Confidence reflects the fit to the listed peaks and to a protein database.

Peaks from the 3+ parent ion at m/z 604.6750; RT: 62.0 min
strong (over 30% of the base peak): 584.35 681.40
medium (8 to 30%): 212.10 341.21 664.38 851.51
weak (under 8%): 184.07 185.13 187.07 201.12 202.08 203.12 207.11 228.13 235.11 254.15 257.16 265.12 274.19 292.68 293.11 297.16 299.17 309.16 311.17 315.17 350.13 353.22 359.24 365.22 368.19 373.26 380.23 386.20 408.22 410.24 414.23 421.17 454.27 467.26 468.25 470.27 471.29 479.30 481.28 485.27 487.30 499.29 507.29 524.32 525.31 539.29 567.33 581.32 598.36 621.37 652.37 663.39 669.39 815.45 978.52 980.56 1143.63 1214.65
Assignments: 274.19 (y2 +VR); 373.26 (y3 +V); 487.30 (y4 +N); 584.35 (y5 +P); 292.68 (y5²⁺); 681.40 (y6 +P); 341.21 (y6²⁺); 851.51 (y8 +GI); 980.56 (y9 +E); 1143.63 (y10 +Y); 1214.65 (y11 +A); 185.13 (b2 +AL); 299.17 (b3 +N); 386.20 (b4 +S); 499.29 (b5 +L); 598.36 (b6 +V); 669.39 (b7 +A); 257.16 (y2-NH3); 470.27 (y4-NH3); 567.33 (y5-NH3); 664.38 (y6-NH3); 368.19 (b4-H2O); 481.28 (b5-H2O); 581.32 (b6-NH3); 652.37 (b7-NH3); 184.07 (int. NS-H2O); 187.07 (int. EG); 201.12 (int. SL); 202.08 (int. NS); 207.11 (int. AY-CO); 212.10 (int. PN); 228.13 (int. LN); 235.11 (int. AY); 265.12 (int. YE-CO); 293.11 (int. YE); 297.16 (int. LNS-H2O); 309.16 (int. PPN); 311.17 (int. PNV); 315.17 (int. LNS); 350.13 (int. YEG); 365.22 (int. GIPP); 408.22 (int. PPNV); 410.24 (int. PNVV); 414.23 (int. NSLV); 421.17 (int. AYEG); 507.29 (int. PPNVV)
Putative peptide: ALNSLVAYEGIPPNVVR - confident, 99%
Molecular formula: C82H134N22O24; Precursor mass error: +5.0 ppm; Matched intensity: 88%; Backbone bonds with an ion: 13 of 16; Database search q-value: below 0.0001; Organism: Leishmania mexicana; Observed mass: 1811.003 Da; Residues the ladder does not order: A1-L2, G10-I11, V16-R17

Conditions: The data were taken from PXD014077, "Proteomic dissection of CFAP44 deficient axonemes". Organism: Leishmania mexicana MHOM/GT/2001/U1103. The study asks how loss of the axonemal protein CFAP44 changes the protein composition of the Leishmania mexicana flagellar axoneme. Flagellar skeletons were purified from CFAP44 knockout promastigotes and the parental Cas9 T7 line and compared by label-free quantitative proteomics. The sample: strain: MHOM/GT/2001/U1103 Cas9 T7; material: flagellar skeletons (axonemes) of promastigotes; genotype: parental (Cas9 T7); extract: detergent- and salt-insoluble flagellar skeleton fraction. The proteins were cleaved with trypsin. Recorded with HCD fragmentation (instrument: Q Exactive).